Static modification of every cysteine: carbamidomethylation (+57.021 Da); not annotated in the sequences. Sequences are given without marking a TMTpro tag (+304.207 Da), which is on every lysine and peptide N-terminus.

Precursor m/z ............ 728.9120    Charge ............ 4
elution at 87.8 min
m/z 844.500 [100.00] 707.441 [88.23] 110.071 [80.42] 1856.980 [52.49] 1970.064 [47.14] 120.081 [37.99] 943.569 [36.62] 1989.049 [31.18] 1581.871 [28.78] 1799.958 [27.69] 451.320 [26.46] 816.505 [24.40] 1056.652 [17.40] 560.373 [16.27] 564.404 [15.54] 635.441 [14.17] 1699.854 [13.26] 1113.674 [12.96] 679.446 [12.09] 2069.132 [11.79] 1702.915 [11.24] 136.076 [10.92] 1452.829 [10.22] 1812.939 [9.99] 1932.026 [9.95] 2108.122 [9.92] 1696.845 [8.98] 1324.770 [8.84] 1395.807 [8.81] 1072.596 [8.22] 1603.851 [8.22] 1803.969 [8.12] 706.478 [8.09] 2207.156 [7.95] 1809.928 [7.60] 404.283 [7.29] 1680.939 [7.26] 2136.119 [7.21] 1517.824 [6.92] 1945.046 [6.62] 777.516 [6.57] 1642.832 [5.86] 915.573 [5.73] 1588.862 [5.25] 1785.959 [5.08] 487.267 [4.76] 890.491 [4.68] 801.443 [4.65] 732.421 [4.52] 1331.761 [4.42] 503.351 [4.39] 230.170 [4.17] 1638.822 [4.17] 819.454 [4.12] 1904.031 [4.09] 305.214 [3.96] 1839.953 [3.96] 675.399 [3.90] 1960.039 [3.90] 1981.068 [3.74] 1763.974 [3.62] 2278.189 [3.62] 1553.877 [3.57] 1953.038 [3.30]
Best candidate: no reliable match

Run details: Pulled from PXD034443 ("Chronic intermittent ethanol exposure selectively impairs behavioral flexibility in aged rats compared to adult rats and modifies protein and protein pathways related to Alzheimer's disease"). Sample organism: Rattus norvegicus. Sample conditions: material: hippocampus; time: aged (70 weeks old at start); tmt mix: ethanol gavage and water gavage rats; fraction: 18. The proteins had been digested by trypsin. The instrument in this experiment was Q Exactive HF.